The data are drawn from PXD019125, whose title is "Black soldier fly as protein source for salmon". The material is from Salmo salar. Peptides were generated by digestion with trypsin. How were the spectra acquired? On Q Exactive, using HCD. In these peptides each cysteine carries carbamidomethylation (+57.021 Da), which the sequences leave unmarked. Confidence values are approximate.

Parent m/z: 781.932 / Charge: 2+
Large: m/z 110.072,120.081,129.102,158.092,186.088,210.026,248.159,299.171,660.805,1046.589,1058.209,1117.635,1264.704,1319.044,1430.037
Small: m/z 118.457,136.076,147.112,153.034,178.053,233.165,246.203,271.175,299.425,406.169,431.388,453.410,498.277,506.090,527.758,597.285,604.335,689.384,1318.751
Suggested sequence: NALFASLNKGADITK 99%
Explained intensity: 59% | Backbone bonds with an ion: 7 of 14 | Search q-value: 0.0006 | Organism: Salmo salar
Fragment matches: 120.081 F immonium, 129.102 y1-H2O, 147.112 y1, 158.092 a2, 186.088 b2, 248.159 y2, 271.175 a3, 299.171 b3, 604.335 y6, 689.384 y13++, 1046.589 y10, 1117.635 y11, 1264.704 y12